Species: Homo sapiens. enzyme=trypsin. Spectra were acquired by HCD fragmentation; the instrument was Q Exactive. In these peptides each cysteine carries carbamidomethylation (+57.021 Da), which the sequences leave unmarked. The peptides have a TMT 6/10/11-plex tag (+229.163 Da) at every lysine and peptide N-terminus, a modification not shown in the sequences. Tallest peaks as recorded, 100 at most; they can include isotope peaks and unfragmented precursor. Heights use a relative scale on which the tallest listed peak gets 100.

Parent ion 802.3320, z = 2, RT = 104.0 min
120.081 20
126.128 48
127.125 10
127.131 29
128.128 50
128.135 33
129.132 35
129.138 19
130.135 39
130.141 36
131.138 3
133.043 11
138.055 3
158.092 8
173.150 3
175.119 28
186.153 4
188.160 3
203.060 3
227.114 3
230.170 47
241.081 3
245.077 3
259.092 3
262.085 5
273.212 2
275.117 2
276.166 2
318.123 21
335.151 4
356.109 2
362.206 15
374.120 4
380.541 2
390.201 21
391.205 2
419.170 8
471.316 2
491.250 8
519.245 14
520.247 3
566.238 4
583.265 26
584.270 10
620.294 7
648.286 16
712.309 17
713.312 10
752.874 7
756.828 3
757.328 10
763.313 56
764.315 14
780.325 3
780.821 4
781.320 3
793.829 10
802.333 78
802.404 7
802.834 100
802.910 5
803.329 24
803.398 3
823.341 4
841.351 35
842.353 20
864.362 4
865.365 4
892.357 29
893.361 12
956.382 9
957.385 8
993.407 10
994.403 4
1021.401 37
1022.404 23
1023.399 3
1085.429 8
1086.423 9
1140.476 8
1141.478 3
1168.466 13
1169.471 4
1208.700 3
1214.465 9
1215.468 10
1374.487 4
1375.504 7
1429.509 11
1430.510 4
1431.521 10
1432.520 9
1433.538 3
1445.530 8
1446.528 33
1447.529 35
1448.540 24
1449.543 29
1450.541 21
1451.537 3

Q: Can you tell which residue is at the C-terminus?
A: It is arginine (R).

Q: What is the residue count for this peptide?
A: Number of residues: 10.

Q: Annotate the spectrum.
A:
ion	m/z
immonium F	120.081
reporter	126.128
reporter	127.125
reporter	127.131
reporter	128.128
reporter	128.135
reporter	129.132
reporter	129.138
reporter	130.135
reporter	130.141
reporter	131.138
immonium C(cam)	133.043
y1-NH3	158.092
y1	175.119
tag ion	230.170
int. EE-H2O	241.081
int. ED	245.077
int. EE	259.092
int. TC	262.085
y2-NH3	318.123
y2	335.151
int. EED-H2O	356.109
a1	362.206
int. EED	374.120
b1	390.201
b1 13C	391.205
y3-NH3	419.170
a2	491.250
b2	519.245
b2 13C	520.247
y4-NH3	566.238
y4	583.265
y4 13C	584.270
a3	620.294
b3	648.286
y5	712.309
y5 13C	713.312
b4	763.313
b4 13C	764.315
p-NH3^2	793.829
p^2	802.333
p^2 13C	802.834
p^2 13C2	803.329
y6-H2O	823.341
y6	841.351
y6 13C	842.353
a5	864.362
a5 13C	865.365
b5	892.357
b5 13C	893.361
y7	956.382
y7 13C	957.385
a6	993.407
a6 13C	994.403
b6	1021.401
b6 13C	1022.404
b6 13C2	1023.399
y8	1085.429
y8 13C	1086.423
a7	1140.476
a7 13C	1141.478
b7	1168.466
b7 13C	1169.471
y9	1214.465
y9 13C	1215.468

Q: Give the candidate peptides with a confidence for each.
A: CEEDEEFTCR (firm)

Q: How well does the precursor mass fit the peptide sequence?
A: Since the calculated m/z is 802.3319, the error works out to +0.1 ppm.

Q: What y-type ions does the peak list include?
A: y1, y2, y4, y5, y6, y7, y8 and y9.